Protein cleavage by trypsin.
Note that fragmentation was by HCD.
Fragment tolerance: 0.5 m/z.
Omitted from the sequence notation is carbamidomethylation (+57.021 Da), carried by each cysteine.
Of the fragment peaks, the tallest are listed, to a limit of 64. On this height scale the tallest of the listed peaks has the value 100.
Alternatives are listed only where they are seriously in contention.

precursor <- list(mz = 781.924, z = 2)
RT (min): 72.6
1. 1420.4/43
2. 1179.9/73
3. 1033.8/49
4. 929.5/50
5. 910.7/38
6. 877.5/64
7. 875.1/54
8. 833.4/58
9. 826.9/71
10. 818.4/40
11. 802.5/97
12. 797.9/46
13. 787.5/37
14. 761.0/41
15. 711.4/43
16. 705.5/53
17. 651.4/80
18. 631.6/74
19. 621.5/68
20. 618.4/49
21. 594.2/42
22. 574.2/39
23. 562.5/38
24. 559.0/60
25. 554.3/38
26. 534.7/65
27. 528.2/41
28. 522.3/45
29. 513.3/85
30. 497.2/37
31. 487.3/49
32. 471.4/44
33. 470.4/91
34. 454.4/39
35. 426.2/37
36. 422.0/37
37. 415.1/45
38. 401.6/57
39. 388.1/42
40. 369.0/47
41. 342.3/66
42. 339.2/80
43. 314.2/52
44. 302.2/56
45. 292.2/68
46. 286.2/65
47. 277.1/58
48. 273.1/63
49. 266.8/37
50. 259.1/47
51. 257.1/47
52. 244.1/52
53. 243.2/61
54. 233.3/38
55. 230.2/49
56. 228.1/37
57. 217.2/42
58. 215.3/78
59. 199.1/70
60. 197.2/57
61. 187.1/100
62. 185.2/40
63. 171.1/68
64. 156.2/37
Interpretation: TIVGTDVSGVYPLNK, probability 90%
Chemical formula: C70H115N17O23; Matched intensity: 14%; Bond coverage: 4 of 14; Protein match: Hemin ABC transporter, periplasmic hemin-binding protein, putative (DR_B0014, Q9RZU7); Location: 66-80; Order taken from the database: T1-I2, G4-V7, S8-V10, Y11-K15
Fragment annotation:
  187.1 a2
  215.3 b2
  243.2 y2-H2O
  286.2 a3
  314.2 b3
  877.5 y8
  929.5 b10